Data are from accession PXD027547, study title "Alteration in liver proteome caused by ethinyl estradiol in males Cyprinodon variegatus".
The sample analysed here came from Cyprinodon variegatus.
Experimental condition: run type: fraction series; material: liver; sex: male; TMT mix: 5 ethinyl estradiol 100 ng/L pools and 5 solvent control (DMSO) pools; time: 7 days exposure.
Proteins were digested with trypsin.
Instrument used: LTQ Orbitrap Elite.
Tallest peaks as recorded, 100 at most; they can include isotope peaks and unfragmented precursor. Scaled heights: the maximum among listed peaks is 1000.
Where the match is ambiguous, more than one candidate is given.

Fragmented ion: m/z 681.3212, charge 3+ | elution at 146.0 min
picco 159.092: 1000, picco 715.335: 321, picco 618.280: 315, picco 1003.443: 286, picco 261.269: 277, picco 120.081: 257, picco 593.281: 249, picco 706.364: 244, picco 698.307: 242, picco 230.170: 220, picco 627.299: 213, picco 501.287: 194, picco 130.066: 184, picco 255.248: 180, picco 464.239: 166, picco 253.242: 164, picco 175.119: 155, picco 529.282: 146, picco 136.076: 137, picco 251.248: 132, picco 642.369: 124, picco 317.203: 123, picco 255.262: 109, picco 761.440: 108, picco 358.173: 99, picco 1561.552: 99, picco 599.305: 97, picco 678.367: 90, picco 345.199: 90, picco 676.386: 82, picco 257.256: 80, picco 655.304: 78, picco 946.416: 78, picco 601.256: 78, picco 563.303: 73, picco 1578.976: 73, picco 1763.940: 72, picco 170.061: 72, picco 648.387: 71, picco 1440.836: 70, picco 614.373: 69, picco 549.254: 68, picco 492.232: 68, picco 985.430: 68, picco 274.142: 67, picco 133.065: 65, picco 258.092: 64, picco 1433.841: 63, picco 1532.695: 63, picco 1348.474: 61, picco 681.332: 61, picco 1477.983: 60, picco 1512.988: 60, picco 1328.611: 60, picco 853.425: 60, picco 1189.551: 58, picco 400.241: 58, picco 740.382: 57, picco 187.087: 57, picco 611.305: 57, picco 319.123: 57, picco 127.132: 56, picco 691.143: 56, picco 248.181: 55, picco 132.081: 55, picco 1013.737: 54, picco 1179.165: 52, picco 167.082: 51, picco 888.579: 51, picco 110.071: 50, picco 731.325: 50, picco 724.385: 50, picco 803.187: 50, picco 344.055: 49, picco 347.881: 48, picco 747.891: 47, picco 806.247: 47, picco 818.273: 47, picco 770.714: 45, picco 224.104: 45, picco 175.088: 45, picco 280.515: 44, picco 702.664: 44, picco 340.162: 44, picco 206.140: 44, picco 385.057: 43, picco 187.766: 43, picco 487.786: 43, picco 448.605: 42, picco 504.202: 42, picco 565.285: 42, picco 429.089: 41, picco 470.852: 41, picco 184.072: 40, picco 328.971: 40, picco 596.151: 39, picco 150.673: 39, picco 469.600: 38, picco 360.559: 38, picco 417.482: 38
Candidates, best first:
#1 [TMT6plex]-DM[Oxidation]TLFWGSGSPPC[Carbamidomethyl]WR (0.99)
Formula: C89[13C]4H133N22[15N]O25S2; Calculated mass: 2040.9389 Da; Explained intensity: 48%; Bonds covered: 10 of 14; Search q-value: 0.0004; From protein: Glutathione S-transferase rho (A0A3Q2E7J5); Position in protein: 49-63; Protein's organism: Cyprinodon variegatus; Order not fixed by the main ion series: S8-S10, P12-W14
Annotation:
| m/z | ion |
|---|---|
| 120.081 | imm. F |
| 127.132 | reporter ion |
| 159.092 | imm. W |
| 175.119 | y1 |
| 230.170 | whole tag |
| 258.092 | int. PC[Carbamidomethyl] |
| 317.203 | a1 |
| 345.199 | b1 |
| 358.173 | y5²⁺ |
| 464.239 | a2 |
| 492.232 | b2 |
| 504.202 | y3-NH3 |
| 529.282 | b3-CH4SO |
| 565.285 | a3 |
| 593.281 | b3 |
| 601.256 | y4-NH3 |
| 618.280 | y4 |
| 642.369 | b4-CH4SO |
| 678.367 | a4 |
| 698.307 | y5-NH3 |
| 706.364 | b4 |
| 715.335 | y5 |
| 853.425 | b5 |
| 946.416 | y8 |
| 985.430 | y9-H2O |
| 1003.443 | y9 |
| 1532.695 | y13-H2O |